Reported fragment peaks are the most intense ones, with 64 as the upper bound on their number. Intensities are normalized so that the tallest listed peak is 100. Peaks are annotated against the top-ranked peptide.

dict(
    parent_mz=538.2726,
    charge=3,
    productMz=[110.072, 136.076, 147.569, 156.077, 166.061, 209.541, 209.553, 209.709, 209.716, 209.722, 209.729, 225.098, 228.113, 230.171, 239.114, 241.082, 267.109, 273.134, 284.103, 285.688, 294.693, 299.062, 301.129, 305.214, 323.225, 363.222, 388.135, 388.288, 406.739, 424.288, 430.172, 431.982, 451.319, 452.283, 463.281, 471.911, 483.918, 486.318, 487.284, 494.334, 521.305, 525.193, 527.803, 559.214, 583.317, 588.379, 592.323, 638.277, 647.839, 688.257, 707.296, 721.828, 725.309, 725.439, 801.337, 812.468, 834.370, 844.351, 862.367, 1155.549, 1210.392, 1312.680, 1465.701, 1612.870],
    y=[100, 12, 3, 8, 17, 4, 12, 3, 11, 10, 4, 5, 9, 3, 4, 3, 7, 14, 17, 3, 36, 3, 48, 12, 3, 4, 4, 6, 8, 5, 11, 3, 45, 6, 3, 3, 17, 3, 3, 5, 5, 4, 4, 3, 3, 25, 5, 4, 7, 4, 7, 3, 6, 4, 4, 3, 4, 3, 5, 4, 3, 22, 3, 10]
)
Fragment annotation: [(110.072, "Imm-H"), (136.076, "Imm-Y"), (225.098, "internal SH"), (239.114, "internal HE-CO"), (267.109, "internal HE"), (273.134, "a2"), (294.693, "y2++"), (301.129, "b2"), (305.214, "tag ion"), (363.222, "y3++"), (388.135, "internal EEE"), (406.739, "y4++"), (430.172, "b3"), (451.319, "y1"), (463.281, "y5++"), (483.918, "y9+++"), (525.193, "internal HEEE"), (527.803, "y6++"), (559.214, "b4"), (583.317, "y7-H2O++"), (588.379, "y2"), (592.323, "y7++"), (647.839, "y8-H2O++"), (688.257, "b5"), (725.439, "y3"), (801.337, "b6"), (812.468, "y4"), (1312.680, "y8")]
Possible peptides:
- YHEEEISHHK(+304.21) (99%)
Backbone bonds with an ion: 9 of 9 | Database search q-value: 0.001 | Taxon: Python bivittatus

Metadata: Species: Python bivittatus. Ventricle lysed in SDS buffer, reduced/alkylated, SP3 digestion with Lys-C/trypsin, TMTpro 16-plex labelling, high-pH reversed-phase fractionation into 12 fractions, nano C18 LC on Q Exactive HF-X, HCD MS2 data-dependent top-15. The sample: material: heart ventricle tissue; mixed: pooled feeding timepoints (TMT multiplex). Digestion: trypsin. The measurements were made on Q Exactive HF-X. Fragments with a clear isotope pattern were recalculated as singly charged ions.